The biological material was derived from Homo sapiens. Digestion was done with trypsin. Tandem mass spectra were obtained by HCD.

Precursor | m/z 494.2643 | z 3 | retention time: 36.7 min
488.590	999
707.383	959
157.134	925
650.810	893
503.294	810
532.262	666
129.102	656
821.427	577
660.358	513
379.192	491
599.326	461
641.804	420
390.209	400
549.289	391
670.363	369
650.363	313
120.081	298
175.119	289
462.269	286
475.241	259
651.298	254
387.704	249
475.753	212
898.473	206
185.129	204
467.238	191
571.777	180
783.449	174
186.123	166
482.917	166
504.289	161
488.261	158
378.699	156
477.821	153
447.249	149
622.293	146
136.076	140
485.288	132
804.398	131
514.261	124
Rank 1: RNGFGKNGFLQSR (confident)
Mods: none; Calculated mass: 1479.7695 Da; Cleavages seen: 8 of 12; Source protein: Vasculin-like protein 1 (GPBP1L1, Q9HC44); Location: 427-439; Species: Homo sapiens; Order not shown by the fragments: R1-F4, Q11-S12
Marked peaks:
488.590	999 [precursor-NH3^3]
707.383	959 [y6]
157.134	925 [?]
650.810	893 [?]
503.294	810 [y4]
532.262	666 [b5]
129.102	656 [?]
821.427	577 [y7]
660.358	513 [b6]
379.192	491 [b7-NH3^2]
599.326	461 [?]
641.804	420 [?]
390.209	400 [y3]
549.289	391 [?]
670.363	369 [?]
650.363	313 [y5]
120.081	298 [imm(F)]
175.119	289 [y1]
462.269	286 [?]
475.241	259 [b4]
651.298	254 [?]
387.704	249 [b7^2]
475.753	212 [?]
898.473	206 [?]
185.129	204 [?]
467.238	191 [?]
571.777	180 [?]
783.449	174 [?]
186.123	166 [internal GK]
482.917	166 [?]
504.289	161 [?]
488.261	158 [precursor-H2O^3]
378.699	156 [b7-H2O^2]
477.821	153 [?]
447.249	149 [a4]
622.293	146 [?]
136.076	140 [?]
485.288	132 [y4-H2O]
804.398	131 [y7-NH3]
514.261	124 [?]